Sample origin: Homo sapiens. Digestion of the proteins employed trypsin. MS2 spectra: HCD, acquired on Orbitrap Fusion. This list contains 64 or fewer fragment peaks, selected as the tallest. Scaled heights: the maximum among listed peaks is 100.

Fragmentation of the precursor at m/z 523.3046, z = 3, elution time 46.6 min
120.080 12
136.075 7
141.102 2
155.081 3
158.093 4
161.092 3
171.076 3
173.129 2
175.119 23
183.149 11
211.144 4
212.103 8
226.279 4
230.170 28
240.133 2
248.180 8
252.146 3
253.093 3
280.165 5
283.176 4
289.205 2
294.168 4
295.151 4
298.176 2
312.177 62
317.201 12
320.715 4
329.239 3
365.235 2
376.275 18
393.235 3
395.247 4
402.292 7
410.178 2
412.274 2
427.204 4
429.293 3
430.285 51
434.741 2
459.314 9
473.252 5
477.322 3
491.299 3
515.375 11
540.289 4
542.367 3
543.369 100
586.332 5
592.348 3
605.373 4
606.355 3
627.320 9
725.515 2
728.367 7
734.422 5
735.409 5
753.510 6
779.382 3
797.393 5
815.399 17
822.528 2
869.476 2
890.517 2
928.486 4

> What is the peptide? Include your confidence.
(tmt)-SLLPLSTSLDHR
P(correct): 0.99
Not ruled out: none

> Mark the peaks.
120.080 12 ?
136.075 7 ?
141.102 2 ?
155.081 3 ?
158.093 4 y1-NH3
161.092 3 ?
171.076 3 ?
173.129 2 ?
175.119 23 y1
183.149 11 int(LP-CO)
211.144 4 int(LP)
212.103 8 ?
226.279 4 ?
230.170 28 whole tag
240.133 2 ?
248.180 8 ?
252.146 3 ?
253.093 3 int(DH)
280.165 5 int(PLS-H2O)
283.176 4 ?
289.205 2 a1
294.168 4 y2-H2O
295.151 4 y2-NH3
298.176 2 int(PLS)
312.177 62 y2
317.201 12 b1
320.715 4 ?
329.239 3 ?
365.235 2 ?
376.275 18 ?
393.235 3 ?
395.247 4 ?
402.292 7 a2
410.178 2 y3-NH3
412.274 2 b2-H2O
427.204 4 y3
429.293 3 ?
430.285 51 b2
434.741 2 ?
459.314 9 ?
473.252 5 ?
477.322 3 ?
491.299 3 ?
515.375 11 a3
540.289 4 y4
542.367 3 ?
543.369 100 b3
586.332 5 ?
592.348 3 ?
605.373 4 ?
606.355 3 ?
627.320 9 y5
725.515 2 a5
728.367 7 y6
734.422 5 ?
735.409 5 ?
753.510 6 b5
779.382 3 ?
797.393 5 y7-H2O
815.399 17 y7
822.528 2 b6-H2O
869.476 2 ?
890.517 2 ?
928.486 4 y8

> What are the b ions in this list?
b1, b2, b3 and b5.

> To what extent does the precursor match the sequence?
Error in ppm: -0.8 (calculated m/z 523.3050).